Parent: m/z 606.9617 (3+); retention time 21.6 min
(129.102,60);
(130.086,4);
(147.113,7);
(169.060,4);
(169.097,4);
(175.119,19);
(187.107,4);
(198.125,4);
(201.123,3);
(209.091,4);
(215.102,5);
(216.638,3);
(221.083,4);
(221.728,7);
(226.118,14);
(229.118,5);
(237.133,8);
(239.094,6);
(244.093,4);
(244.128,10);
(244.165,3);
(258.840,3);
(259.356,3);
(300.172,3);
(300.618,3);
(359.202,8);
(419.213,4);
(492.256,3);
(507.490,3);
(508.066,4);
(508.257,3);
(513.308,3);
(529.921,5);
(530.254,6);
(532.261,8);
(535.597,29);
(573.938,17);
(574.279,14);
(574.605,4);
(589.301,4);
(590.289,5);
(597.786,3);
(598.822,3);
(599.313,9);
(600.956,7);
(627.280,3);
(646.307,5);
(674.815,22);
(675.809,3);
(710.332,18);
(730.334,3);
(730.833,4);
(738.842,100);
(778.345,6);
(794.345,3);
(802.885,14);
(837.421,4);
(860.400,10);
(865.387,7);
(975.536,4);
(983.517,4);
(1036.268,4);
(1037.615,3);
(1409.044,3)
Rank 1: VDKGAGNNPEFEETRR
Conf.: 99%
Precursor error: -1.3 ppm | Share of listed intensity explained: 51% | Observed mass: 1817.863 Da
Assigned peaks:
(129.102,60) unknown;
(130.086,4) unknown;
(147.113,7) unknown;
(169.060,4) unknown;
(169.097,4) unknown;
(175.119,19) y1+;
(187.107,4) a2+;
(198.125,4) unknown;
(201.123,3) unknown;
(209.091,4) unknown;
(215.102,5) b2+;
(216.638,3) y3++;
(221.083,4) unknown;
(221.728,7) unknown;
(226.118,14) unknown;
(229.118,5) unknown;
(237.133,8) unknown;
(239.094,6) unknown;
(244.093,4) unknown;
(244.128,10) internal DK;
(244.165,3) unknown;
(258.840,3) unknown;
(259.356,3) unknown;
(300.172,3) unknown;
(300.618,3) unknown;
(359.202,8) unknown;
(419.213,4) y6++;
(492.256,3) unknown;
(507.490,3) unknown;
(508.066,4) unknown;
(508.257,3) unknown;
(513.308,3) unknown;
(529.921,5) unknown;
(530.254,6) unknown;
(532.261,8) y8++;
(535.597,29) y14+++;
(573.938,17) y15+++;
(574.279,14) unknown;
(574.605,4) unknown;
(589.301,4) unknown;
(590.289,5) unknown;
(597.786,3) unknown;
(598.822,3) unknown;
(599.313,9) unknown;
(600.956,7) prec-H2O+++;
(627.280,3) unknown;
(646.307,5) y10++;
(674.815,22) y11++;
(675.809,3) unknown;
(710.332,18) y12++;
(730.334,3) y13-NH3++;
(730.833,4) y13-NH3++ 13C;
(738.842,100) y13++;
(778.345,6) unknown;
(794.345,3) unknown;
(802.885,14) y14++;
(837.421,4) y6+;
(860.400,10) y15++;
(865.387,7) unknown;
(975.536,4) unknown;
(983.517,4) unknown;
(1036.268,4) unknown;
(1037.615,3) unknown;
(1409.044,3) unknown

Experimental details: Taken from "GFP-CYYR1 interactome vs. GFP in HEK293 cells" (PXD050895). Species sampled: Homo sapiens. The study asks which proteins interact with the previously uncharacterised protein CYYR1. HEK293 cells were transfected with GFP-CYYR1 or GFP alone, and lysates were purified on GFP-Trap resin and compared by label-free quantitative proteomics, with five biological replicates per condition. The enzyme used for digestion was trypsin. Fragmentation: HCD; instrument: Q Exactive HF-X.